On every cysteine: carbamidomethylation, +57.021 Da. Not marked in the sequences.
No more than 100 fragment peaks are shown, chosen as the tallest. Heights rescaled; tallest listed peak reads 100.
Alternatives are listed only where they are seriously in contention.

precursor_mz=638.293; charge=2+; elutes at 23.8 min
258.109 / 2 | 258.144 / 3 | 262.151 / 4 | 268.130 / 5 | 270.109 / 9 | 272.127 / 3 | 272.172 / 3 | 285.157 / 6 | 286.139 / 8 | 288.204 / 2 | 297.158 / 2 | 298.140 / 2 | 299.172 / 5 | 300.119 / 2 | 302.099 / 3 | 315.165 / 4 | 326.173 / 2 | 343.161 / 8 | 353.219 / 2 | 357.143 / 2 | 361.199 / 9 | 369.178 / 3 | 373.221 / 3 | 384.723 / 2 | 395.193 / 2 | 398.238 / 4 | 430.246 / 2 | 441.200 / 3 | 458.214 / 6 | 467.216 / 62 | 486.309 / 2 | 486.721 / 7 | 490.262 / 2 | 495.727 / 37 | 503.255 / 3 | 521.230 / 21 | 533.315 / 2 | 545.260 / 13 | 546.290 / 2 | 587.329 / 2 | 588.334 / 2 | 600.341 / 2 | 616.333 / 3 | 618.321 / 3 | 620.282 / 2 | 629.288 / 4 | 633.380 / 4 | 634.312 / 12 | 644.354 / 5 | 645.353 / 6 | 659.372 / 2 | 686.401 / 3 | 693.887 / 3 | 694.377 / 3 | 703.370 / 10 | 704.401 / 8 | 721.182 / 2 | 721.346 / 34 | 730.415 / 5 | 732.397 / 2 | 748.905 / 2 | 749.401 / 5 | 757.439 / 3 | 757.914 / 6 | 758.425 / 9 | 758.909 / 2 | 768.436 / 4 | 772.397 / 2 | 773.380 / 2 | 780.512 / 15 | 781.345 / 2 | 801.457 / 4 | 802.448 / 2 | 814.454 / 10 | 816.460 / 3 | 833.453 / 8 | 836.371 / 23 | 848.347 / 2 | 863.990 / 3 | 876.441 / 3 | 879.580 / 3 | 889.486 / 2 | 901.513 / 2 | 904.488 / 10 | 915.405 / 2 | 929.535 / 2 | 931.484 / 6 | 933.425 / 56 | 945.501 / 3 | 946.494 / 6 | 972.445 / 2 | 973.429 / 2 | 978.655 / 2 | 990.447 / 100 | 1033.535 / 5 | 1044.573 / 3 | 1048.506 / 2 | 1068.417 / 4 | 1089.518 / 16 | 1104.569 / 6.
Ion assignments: [(361.20, "y2"), (521.23, "y3"), (634.31, "y4"), (721.35, "y5"), (836.37, "y6"), (933.43, "y7"), (467.22, "y7^2+"), (990.45, "y8"), (495.73, "y8^2+"), (1089.52, "y9"), (545.26, "y9^2+"), (286.14, "b3"), (343.16, "b4"), (458.21, "y7-H2O^2+"), (972.45, "y8-H2O"), (973.43, "y8-NH3"), (486.72, "y8-H2O^2+"), (268.13, "b3-H2O"), (258.14, "a3"), (315.17, "a4"), (629.29, "prec-H2O^2+"), (270.11, "internal GPD"), (300.12, "internal PDS"), (357.14, "internal GPDS"), (369.18, "internal VGPD")]
Call: GEVGPDSLCWR (almost certain)
Modifications: only the fixed ones
Monoisotopic mass: 1274.5714 Da
Matched intensity: 62%
Protein's organism: Myxococcus xanthus
Neutral mass: 1274.571 Da

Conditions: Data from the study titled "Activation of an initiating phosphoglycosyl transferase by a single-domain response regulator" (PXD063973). The origin of the sample is Myxococcus xanthus DK 1622. Sample conditions: strain: DK1622 background; material: cells. The digest was prepared with trypsin. Setup: Orbitrap Exploris 480, HCD.